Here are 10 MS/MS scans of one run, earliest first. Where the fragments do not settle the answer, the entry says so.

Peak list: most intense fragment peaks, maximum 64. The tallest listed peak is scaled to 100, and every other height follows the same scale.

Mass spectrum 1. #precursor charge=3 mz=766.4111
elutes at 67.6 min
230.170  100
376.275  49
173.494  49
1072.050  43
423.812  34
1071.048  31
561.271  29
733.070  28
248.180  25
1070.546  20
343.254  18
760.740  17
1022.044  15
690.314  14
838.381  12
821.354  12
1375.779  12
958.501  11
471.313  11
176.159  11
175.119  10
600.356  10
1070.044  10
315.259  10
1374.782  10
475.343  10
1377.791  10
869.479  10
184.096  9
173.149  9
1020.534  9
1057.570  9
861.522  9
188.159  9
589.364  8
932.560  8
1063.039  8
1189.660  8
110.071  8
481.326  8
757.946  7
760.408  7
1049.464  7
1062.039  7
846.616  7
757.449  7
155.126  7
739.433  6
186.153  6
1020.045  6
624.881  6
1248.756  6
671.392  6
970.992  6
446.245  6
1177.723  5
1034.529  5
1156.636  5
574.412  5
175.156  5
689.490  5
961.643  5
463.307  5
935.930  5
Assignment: [TMT6plex]-SEDEMK[Succinyl]ASEDLK[TMT6plex]K[TMT6plex]
Chance of being right: 90%
Explained intensity: 37%
Precursor neutral mass: 2296.211 Da
Residues the ladder does not order: S1-E2, S8-E9, L11-K12
Ion assignments:
230.170  intact tag
376.275  y1
423.812  y3(2+)
446.245  b2
481.326  y4(2+)
561.271  b3
589.364  y6(2+)
624.881  y7(2+)
690.314  b4
760.408  precursor-H2O(3+)
760.740  precursor-NH3(3+)
821.354  b5
846.616  y3
961.643  y4
1049.464  b6
1177.723  y6
1248.756  y7

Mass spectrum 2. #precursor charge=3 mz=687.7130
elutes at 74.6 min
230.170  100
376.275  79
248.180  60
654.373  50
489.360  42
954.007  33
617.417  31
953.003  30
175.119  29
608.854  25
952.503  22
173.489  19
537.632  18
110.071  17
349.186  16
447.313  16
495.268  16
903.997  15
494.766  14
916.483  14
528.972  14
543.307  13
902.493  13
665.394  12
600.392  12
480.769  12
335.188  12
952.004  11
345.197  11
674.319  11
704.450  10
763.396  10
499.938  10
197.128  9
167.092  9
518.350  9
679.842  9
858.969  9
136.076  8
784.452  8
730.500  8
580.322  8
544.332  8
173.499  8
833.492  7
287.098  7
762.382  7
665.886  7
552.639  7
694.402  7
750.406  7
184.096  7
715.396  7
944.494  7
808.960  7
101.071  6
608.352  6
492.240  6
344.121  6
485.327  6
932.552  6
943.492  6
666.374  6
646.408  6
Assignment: [TMT6plex]-DAEEAK[Succinyl]RVESQLK[TMT6plex]
Chance of being right: 85%
Lower-ranked matches: none of these [15%]
Explained intensity: 32%
Precursor neutral mass: 2060.117 Da
Residues the ladder does not order: A2-E4, A5-R7
Ion assignments:
101.071  immonium Q
230.170  intact tag
345.197  b1
376.275  y1
489.360  y2
600.392  y3-NH3
617.417  y3
674.319  b4
694.402  y9(2+)
704.450  y4
833.492  y5
858.969  y12(2+)
932.552  y6

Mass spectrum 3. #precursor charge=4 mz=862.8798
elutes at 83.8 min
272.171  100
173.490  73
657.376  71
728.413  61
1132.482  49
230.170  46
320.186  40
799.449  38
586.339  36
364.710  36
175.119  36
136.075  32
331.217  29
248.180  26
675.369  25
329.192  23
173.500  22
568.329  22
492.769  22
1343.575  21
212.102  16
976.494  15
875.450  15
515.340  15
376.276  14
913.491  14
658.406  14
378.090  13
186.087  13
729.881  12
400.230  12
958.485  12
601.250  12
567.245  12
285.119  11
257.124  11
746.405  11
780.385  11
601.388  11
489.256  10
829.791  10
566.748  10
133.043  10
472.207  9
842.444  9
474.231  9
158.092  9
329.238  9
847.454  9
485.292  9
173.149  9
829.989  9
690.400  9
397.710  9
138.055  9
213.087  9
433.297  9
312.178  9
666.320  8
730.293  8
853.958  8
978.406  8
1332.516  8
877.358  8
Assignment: [TMT6plex]-TPGTAAANAGGTGDDGAC[Carbamidomethyl]GC[Carbamidomethyl]LPNPGTFEEC[Carbamidomethyl]HR at M+1
Chance of being right: 99%
Explained intensity: 44%
Precursor neutral mass: 3447.490 Da (M+1 peak)
Residues the ladder does not order: P2-G3, A9-L21, P22-N23, P24-G25
Ion assignments:
133.043  immonium C(cam)
158.092  y1-NH3
175.119  y1
186.087  internal AGG
230.170  intact tag
257.124  internal AAN
312.178  y2
331.217  b1
378.090  internal C[Carbamidomethyl]GC[Carbamidomethyl]
472.207  y3
485.292  b3
566.748  y9(2+)
567.245  y9(2+) M+1
568.329  b4-H2O
586.339  b4
601.250  y4
657.376  b5
728.413  b6
730.293  y5
799.449  b7
877.358  y6
913.491  b8
978.406  y7
1132.482  y9
1343.575  y11

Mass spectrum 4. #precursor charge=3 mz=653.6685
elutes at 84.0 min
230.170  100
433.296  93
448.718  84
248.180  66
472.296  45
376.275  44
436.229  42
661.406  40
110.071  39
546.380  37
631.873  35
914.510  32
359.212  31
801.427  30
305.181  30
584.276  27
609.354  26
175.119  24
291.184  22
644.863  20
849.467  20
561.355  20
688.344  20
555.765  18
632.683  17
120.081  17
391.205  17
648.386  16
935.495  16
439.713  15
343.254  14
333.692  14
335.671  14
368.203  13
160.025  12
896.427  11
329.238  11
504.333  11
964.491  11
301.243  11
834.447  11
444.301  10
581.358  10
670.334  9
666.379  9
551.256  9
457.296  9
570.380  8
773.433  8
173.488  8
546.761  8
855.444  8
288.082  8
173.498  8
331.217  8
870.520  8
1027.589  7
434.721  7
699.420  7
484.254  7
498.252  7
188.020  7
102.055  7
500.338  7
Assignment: [TMT6plex]-EIHGN[Deamidated]DVDGMDLGK[TMT6plex]
Chance of being right: 99%
Explained intensity: 57%
Precursor neutral mass: 1957.984 Da
Residues the ladder does not order: none
Ion assignments:
102.055  immonium E
110.071  immonium H
230.170  intact tag
288.082  internal GN[Deamidated]D
305.181  b3(2+)
331.217  a1
333.692  b4(2+)
359.212  b1
376.275  y1
391.205  b5(2+)
433.296  y2
439.713  b6-H2O(2+)
444.301  a2
448.718  b6(2+)
472.296  b2
498.252  b7(2+)
546.380  y3
546.761  b8-H2O(2+)
555.765  b8(2+)
581.358  a3
584.276  b9(2+)
609.354  b3
661.406  y4
666.379  b4
849.467  y6
896.427  b6
964.491  y7

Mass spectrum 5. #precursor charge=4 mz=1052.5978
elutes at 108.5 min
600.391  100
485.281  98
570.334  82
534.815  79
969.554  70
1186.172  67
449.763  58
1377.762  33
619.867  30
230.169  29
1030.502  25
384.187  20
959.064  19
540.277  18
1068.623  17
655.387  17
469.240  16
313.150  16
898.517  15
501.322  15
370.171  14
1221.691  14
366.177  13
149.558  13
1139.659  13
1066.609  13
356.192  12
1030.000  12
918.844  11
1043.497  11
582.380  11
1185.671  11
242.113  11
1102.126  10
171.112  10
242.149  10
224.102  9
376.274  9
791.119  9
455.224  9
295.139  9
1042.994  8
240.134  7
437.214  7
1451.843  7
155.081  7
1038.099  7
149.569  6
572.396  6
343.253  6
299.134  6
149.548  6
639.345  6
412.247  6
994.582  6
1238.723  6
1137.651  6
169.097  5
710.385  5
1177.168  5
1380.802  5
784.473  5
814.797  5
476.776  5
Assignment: [TMT6plex]-LASVPSGGAVAVAAAPGSAAPAAGSAPAAAEEK[TMT6plex]K[TMT6plex]EEK[TMT6plex] at M+2
Chance of being right: 99%
Explained intensity: 55%
Precursor neutral mass: 4206.362 Da (M+2 peak)
Residues the ladder does not order: A2-S3, P5-S6, P16-A19, P27-E36
Ion assignments:
155.081  internal PG
169.097  internal AP
171.112  internal AV
224.102  internal PSG-H2O
230.169  intact tag
240.134  internal AAP
242.113  internal PSG
242.149  internal AVA
299.134  internal PSGG
313.150  internal APGS
343.253  b1
370.171  internal PSGGA
376.274  y1
384.187  internal PGSAA
455.224  internal PAAGSA
469.240  internal PSGGAV
501.322  b3
572.396  a4
582.380  b4-H2O
600.391  b4
784.473  b6
791.119  y17(3+)
814.797  y18(3+)
898.517  b8
918.844  y22(3+)
959.064  y11(2+)
969.554  b9
994.582  y12(2+)
1038.099  y13(2+)
1066.609  y14(2+)
1068.623  b10
1102.126  y15(2+)
1137.651  y16(2+)
1139.659  b11
1177.168  y17-H2O(2+)
1186.172  y17(2+)
1221.691  y18(2+)
1238.723  b12
1377.762  y22(2+)
1380.802  b14
1451.843  b15

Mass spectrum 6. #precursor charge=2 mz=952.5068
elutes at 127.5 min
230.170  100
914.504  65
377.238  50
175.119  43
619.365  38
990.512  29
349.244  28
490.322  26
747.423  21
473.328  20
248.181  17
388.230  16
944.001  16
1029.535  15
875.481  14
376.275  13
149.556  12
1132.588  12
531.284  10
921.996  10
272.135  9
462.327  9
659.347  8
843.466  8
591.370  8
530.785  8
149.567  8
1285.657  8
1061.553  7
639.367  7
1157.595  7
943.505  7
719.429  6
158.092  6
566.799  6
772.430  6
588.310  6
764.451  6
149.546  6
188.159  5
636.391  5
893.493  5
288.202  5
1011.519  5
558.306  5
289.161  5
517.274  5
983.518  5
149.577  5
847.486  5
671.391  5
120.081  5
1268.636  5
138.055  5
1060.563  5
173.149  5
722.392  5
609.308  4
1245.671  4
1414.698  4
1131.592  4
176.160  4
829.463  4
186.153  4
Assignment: [TMT6plex]-FLEQQN[Deamidated]AALAAEVNR
Chance of being right: 99%
Explained intensity: 74%
Precursor neutral mass: 1902.999 Da
Residues the ladder does not order: none
Ion assignments:
120.081  immonium F
158.092  y1-NH3
175.119  y1
230.170  intact tag
272.135  y2-NH3
289.161  y2
349.244  a1
377.238  b1
388.230  y3
462.327  a2
490.322  b2
517.274  y4
588.310  y5
591.370  a3
619.365  b3
659.347  y6
719.429  a4
747.423  b4
772.430  y7
843.466  y8
847.486  a5
875.481  b5
914.504  y9
943.505  precursor-H2O(2+)
944.001  precursor-NH3(2+)
990.512  b6
1011.519  y10-H2O
1029.535  y10
1061.553  b7
1132.588  b8
1157.595  y11
1245.671  b9
1285.657  y12
1414.698  y13

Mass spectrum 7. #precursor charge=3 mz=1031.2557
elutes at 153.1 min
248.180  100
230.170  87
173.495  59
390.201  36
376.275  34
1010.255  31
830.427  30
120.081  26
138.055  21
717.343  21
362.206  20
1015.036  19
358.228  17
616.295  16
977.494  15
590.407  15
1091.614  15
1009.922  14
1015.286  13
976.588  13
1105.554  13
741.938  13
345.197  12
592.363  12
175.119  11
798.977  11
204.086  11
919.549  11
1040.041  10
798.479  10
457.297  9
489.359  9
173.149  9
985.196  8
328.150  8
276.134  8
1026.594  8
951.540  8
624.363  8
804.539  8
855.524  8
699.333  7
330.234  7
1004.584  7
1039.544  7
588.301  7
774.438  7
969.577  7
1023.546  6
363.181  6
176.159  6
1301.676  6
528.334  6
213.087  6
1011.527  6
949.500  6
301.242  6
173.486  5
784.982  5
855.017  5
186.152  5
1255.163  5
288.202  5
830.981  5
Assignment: [TMT6plex]-QVANM[Oxidation]TK[TMT6plex]PTTIIEVN[Deamidated]GDTITIK[TMT6plex]
Chance of being right: 98%
Explained intensity: 30%
Precursor neutral mass: 3090.745 Da
Residues the ladder does not order: N4-K7, P8-E13, G16-D17, T18-I19
Ion assignments:
230.170  intact tag
330.234  a1
358.228  b1
376.275  y1
457.297  b2
489.359  y2
528.334  b3
590.407  y3
624.363  b7(2+)
804.539  y5
951.540  b13(2+)
976.588  y7
1009.922  precursor-CH4SO(3+)
1010.255  precursor-CH4SO(3+) M+1
1091.614  y8

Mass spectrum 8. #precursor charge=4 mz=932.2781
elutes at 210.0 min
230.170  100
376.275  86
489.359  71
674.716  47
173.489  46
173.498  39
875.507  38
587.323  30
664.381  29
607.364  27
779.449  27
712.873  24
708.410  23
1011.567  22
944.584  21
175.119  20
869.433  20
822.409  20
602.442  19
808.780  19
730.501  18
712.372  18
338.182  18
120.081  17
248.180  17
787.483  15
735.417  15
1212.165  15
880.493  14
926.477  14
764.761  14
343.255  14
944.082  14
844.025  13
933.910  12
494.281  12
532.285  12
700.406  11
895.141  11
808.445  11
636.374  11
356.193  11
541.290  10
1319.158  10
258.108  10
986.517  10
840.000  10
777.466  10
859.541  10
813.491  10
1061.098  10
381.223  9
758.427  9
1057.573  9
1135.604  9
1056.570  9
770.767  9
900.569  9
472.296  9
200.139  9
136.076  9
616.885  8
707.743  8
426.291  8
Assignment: [TMT6plex]-YTITATNSAGTATENLSIIVLEK[TMT6plex]PGPPVGPVR at M+1
Chance of being right: 90%
Explained intensity: 28%
Precursor neutral mass: 3725.083 Da (M+1 peak)
Residues the ladder does not order: Y1-T2, N7-L16, V20-E22, P24-V31
Ion assignments:
136.076  immonium Y
175.119  y1
230.170  intact tag
494.281  b2
607.364  b3
616.885  y10(2+)
708.410  b4
779.449  b5
787.483  y13(2+)
844.025  y14(2+)
875.507  y9
880.493  b6
900.569  y15(2+)
944.082  y16(2+)
944.584  y16(2+) M+1

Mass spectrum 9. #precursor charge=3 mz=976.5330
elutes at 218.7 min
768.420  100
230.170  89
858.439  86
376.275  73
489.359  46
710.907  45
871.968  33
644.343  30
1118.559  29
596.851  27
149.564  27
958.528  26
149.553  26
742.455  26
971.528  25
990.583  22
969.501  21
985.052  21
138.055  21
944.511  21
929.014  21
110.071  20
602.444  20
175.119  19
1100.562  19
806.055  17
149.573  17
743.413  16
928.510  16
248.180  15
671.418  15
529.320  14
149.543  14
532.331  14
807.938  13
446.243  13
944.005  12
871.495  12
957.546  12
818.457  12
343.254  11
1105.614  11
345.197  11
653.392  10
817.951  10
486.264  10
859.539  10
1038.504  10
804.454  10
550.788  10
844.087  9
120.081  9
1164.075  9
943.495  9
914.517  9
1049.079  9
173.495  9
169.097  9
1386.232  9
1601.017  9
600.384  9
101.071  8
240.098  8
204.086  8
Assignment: [TMT6plex]-SEFK[TMT6plex]LELDDVTSN[Deamidated]MEQIIK[TMT6plex]
Chance of being right: 99%
Explained intensity: 41%
Precursor neutral mass: 2926.577 Da
Residues the ladder does not order: S1-E2, F3-L5, T11-S12, E15-Q16
Ion assignments:
101.071  immonium Q
120.081  immonium F
230.170  intact tag
376.275  y1
446.243  b2
489.359  y2
532.331  b5(2+)
596.851  b6(2+)
602.444  y3
653.392  b7(2+)
710.907  b8(2+)
768.420  b9(2+)
817.951  b10(2+)
818.457  b10(2+) M+1
859.539  y5
969.501  b13(2+)
990.583  y6
1105.614  y7

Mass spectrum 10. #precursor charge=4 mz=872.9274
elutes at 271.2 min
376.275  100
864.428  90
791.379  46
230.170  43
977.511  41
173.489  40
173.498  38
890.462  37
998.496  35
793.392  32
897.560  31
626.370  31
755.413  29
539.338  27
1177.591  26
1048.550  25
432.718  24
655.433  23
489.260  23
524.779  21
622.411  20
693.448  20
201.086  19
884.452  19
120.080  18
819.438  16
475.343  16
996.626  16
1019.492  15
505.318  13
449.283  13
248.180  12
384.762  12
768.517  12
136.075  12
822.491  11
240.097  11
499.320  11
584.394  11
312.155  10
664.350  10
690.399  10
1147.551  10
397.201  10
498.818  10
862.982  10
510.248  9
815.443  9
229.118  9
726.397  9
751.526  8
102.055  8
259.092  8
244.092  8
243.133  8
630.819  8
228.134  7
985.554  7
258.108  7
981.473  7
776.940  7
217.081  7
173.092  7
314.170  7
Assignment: [TMT6plex]-MTEAEVEQLLAGQEDAN[Deamidated]GC[Carbamidomethyl]INYEAFVK[TMT6plex]
Chance of being right: 75%
Lower-ranked matches: [TMT6plex]-MTEAEVEQLLAGQEDANGC[Carbamidomethyl]IN[Deamidated]YEAFVK[TMT6plex] [10%]; none of these [15%]
Precursor neutral mass: 3487.680 Da
Ion assignments (first sequence):
102.055  immonium E
120.080  immonium F
136.075  immonium Y
230.170  intact tag
244.092  internal AN[Deamidated]G
376.275  y1
475.343  y2
622.411  y3
693.448  y4
791.379  b5
822.491  y5
985.554  y6
1019.492  b7
1147.551  b8

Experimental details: Taxonomy: Sus scrofa domesticus. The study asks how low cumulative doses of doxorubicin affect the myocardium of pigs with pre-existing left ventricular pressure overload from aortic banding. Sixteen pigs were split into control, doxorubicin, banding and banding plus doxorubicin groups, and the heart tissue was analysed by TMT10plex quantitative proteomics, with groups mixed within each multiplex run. Proteolysis was carried out with trypsin. These are HCD spectra acquired on Orbitrap Fusion.